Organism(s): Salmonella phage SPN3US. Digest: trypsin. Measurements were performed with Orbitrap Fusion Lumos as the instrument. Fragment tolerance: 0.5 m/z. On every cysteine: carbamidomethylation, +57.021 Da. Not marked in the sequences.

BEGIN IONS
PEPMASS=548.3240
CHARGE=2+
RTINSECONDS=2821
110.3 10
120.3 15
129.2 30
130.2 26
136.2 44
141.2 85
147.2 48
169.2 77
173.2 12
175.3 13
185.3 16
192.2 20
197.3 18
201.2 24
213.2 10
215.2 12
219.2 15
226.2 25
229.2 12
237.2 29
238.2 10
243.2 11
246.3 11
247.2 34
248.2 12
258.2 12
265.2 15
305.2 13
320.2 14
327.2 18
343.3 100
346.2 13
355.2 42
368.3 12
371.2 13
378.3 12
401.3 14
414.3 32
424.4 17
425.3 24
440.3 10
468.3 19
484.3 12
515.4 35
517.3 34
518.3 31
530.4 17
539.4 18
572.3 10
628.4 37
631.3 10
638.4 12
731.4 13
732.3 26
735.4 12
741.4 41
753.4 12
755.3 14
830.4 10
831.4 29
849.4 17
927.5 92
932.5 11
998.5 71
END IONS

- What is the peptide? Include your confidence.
  PAGELLTAPVK
Probability correct: 0.99

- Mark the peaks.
  343.3 [y3], 927.5 [y9], 141.2 [a2], 169.2 [b2], 998.5 [y10], 147.2 [y1], 355.2 [b4], 741.4 [y7], 628.4 [y6], 515.4 [y5], 414.3 [y4], 129.2 [y1-H2O], 226.2 [b3], 468.3 [b5], 327.2 [a4], 539.4 [prec-H2O 2+], 258.2 [y5 2+], 753.4 [b8], 229.2 [y2-NH3], 735.4 [b8-H2O], 246.3 [y2], 440.3 [a5]